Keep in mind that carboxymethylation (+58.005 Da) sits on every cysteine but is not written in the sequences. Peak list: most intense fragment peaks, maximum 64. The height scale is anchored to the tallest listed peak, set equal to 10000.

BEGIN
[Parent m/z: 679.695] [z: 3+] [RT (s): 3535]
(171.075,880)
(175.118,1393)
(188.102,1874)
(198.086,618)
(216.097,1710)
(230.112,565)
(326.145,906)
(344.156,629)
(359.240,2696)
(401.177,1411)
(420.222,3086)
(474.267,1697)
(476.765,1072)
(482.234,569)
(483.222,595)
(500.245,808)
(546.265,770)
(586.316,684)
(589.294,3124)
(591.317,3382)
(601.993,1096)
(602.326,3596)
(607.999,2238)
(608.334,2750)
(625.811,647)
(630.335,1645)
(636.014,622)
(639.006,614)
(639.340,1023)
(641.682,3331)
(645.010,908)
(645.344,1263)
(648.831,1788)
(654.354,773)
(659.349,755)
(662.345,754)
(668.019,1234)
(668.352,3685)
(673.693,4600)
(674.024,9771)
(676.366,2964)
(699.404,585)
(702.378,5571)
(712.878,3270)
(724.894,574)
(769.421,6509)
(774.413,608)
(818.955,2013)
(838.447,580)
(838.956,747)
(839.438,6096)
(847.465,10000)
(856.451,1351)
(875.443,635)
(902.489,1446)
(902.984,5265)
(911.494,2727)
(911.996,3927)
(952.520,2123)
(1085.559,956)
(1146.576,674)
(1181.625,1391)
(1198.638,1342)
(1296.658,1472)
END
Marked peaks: 175.12 is y1; 359.24 is y3; 474.27 is y4; 589.29 is y5; 702.38 is y6; 839.44 is y7; 420.22 is y7++; 952.52 is y8; 476.77 is y8++; 1181.63 is y10; 591.32 is y10++; 1296.66 is y11; 648.83 is y11++; 712.88 is y12++; 769.42 is y13++; 818.96 is y14++; 847.47 is y15++; 911.49 is y16++; 608.00 is y16+++; 641.68 is y17+++; 216.10 is b2; 344.16 is b3; 401.18 is b4; 500.25 is b5; 856.45 is b8; 1085.56 is b10; 1198.64 is b11; 668.35 is b12++; 724.89 is b13++; 875.44 is b16++; 838.96 is y15-NH3++; 902.49 is y16-H2O++; 902.98 is y16-NH3++; 198.09 is b2-H2O; 326.15 is b3-H2O; 482.23 is b5-H2O; 483.22 is b5-NH3; 838.45 is b8-H2O; 659.35 is b12-H2O++; 188.10 is a2; 673.69 is p-H2O+++; 674.02 is p-NH3+++; 230.11 is internal-TQ; 608.33 is y16+++ isotope; 912.00 is y16++ isotope
Suggested sequence: NTQGVLKDTQLHLDDAIR [very strong, 99%]
Modifications: none | Chemical formula: C86H145N27O30 | Backbone bonds with an ion: 16 of 17 | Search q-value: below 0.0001

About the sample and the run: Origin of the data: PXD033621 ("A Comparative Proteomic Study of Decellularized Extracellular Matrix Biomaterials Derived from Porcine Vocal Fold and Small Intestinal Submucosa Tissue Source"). The sample analysed here came from Sus scrofa. Recorded for this sample: material: vocal fold; treatment: native (not decellularized). For digestion, trypsin was used. The experiment used Orbitrap Fusion as its mass spectrometer.